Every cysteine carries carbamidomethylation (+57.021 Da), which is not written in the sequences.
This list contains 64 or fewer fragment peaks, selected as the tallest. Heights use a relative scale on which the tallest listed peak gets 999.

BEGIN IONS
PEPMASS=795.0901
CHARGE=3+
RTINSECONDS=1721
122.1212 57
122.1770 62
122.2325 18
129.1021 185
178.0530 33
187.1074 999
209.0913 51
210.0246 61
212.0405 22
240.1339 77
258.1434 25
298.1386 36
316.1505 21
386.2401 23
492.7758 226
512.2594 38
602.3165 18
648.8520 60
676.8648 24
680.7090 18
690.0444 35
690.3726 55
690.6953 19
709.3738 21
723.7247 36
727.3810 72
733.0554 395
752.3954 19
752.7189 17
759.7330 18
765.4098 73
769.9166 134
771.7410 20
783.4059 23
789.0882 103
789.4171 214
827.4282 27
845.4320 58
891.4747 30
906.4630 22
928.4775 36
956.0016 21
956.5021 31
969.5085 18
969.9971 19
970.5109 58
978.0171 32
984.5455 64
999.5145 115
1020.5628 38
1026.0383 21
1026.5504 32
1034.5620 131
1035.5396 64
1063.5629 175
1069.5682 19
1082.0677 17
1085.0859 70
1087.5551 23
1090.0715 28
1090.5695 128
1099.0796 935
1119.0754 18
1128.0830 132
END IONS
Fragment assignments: 187.11 [y2], 316.15 [y3], 648.85 [y12²⁺], 769.92 [y14²⁺], 827.43 [y15²⁺], 891.47 [y16²⁺], 956.00 [y17²⁺], 999.51 [y18²⁺], 1063.56 [y19²⁺], 709.37 [y19³⁺], 1128.08 [y20²⁺], 752.40 [y20³⁺], 258.14 [b2], 386.24 [b3], 602.32 [b5], 845.43 [b7], 1087.56 [b9], 928.48 [b16²⁺], 978.02 [b17²⁺], 1034.56 [b18²⁺], 1099.08 [b19²⁺], 298.14 [y3-H2O], 1119.08 [y20-H2O²⁺], 240.13 [b2-H2O], 969.51 [b17-NH3²⁺], 1026.04 [b18-NH3²⁺], 1090.07 [b19-H2O²⁺], 1090.57 [b19-NH3²⁺], 789.09 [precursor-H2O³⁺], 789.42 [precursor-NH3³⁺], 956.50 [y17²⁺ iso1]
Best match: KEKSEKDLEQRRAAGEVLEPA
Posterior probability: 0.99
Runners-up: none found
Precursor mass error: -0.8 ppm
Backbone bonds with an ion: 12 of 20
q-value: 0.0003
Source protein: V-type proton ATPase subunit D (ATP6V1D, Q9Y5K8)
Position in protein: 213-233
Taxon: Homo sapiens
Measured neutral mass: 2382.248 Da
Termini: one end was not made by the enzyme
Residues the ladder does not order: L8-E9, Q10-E16, P20-A21

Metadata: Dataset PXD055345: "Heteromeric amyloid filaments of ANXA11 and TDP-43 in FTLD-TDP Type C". The sample was obtained from Homo sapiens. Recorded for this sample: material: prefrontal cortex, sarkosyl-insoluble filament extract; clinical group: FTLD-TDP type C; extract: sarkosyl-insoluble, chymotrypsin digest; fraction: 1. Cleavage enzyme: chymotrypsin. Instrument: Q Exactive Plus; fragmentation: HCD.